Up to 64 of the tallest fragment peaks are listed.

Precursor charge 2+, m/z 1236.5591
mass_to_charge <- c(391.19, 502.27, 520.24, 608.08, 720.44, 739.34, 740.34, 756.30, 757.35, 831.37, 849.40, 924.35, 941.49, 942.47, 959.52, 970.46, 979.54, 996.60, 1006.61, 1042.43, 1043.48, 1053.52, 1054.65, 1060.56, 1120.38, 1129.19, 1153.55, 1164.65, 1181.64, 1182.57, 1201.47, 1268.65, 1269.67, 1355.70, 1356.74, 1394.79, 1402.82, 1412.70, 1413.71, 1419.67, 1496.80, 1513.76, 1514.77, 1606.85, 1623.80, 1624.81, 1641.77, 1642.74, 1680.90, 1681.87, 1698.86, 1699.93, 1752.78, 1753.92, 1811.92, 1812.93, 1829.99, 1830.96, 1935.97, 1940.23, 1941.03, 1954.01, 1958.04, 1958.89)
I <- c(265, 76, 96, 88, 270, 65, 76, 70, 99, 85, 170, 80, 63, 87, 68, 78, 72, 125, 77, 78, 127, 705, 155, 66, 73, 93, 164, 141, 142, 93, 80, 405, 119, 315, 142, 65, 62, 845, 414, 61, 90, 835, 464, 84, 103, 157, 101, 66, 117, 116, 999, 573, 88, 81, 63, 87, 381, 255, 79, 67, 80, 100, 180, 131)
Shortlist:
1. TNNGQQMGQTGSSQGFESLEPFK (confidence 99%)
Modified residues: none | Formula: C103H158N30O39S | Calculated monoisotopic mass: 2471.1023 Da | Precursor error: +0.5 ppm | Backbone bonds with an ion: 16 of 22 | From protein: P146 adhesin like-protein, p97 paralog (p146, Q5ZZM3) | Residues: 1169-1191 | Species: Mesomycoplasma hyopneumoniae | Order not fixed by the main ion series: T1-N2, N3-Q5, S18-L19, P21-K23
Explained peaks: y(3) 391.19, y(4)-H2O 502.27, y(4) 520.24, y(6) 720.44, b(7)-H2O 756.30, b(7)-NH3 757.35, b(8) 831.37, y(7) 849.40, b(9)-H2O 941.49, b(9)-NH3 942.47, b(9) 959.52, y(18)-H2O²⁺ 970.46, y(8) 996.60, b(10)-H2O 1042.43, b(10)-NH3 1043.48, y(9) 1053.52, y(9) 13C 1054.65, b(10) 1060.56, y(21)²⁺ 1129.19, y(10)-NH3 1164.65, y(10) 1181.64, y(10) 13C 1182.57, y(11) 1268.65, y(11) 13C 1269.67, y(12) 1355.70, y(12) 13C 1356.74, y(13)-H2O 1394.79, y(13) 1412.70, y(13) 13C 1413.71, b(14) 1419.67, y(14)-NH3 1496.80, y(14) 1513.76, y(14) 13C 1514.77, b(16) or y(15)-H2O 1623.80, y(15)-NH3 1624.81, y(15) 1641.77, y(15) 13C 1642.74, y(16)-H2O 1680.90, y(16)-H2O 13C 1681.87, y(16) 1698.86, y(16) 13C 1699.93, b(17) 1752.78, b(17) 13C 1753.92, y(17)-H2O 1811.92, y(17)-NH3 1812.93, y(17) 1829.99, y(17) 13C 1830.96, b(19)-NH3 1935.97, y(18) 1958.04, y(18) 13C 1958.89

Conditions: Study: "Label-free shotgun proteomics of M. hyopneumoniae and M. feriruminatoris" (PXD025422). Organisms in this study: Mesomycoplasma hyopneumoniae 232 and Mycoplasma feriruminatoris. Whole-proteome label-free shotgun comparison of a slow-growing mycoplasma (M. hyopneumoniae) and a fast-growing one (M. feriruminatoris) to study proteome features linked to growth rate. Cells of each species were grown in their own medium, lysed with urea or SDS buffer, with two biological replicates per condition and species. Conditions of this sample: strain: 232; material: cells; medium: Hayflick medium without glucose with 0.5% sodium pyruvate; time: 48 h growth. Protein digestion was performed with trypsin. These are CID spectra acquired on LTQ Orbitrap Velos. Expect fragment mass errors of up to 0.5 m/z.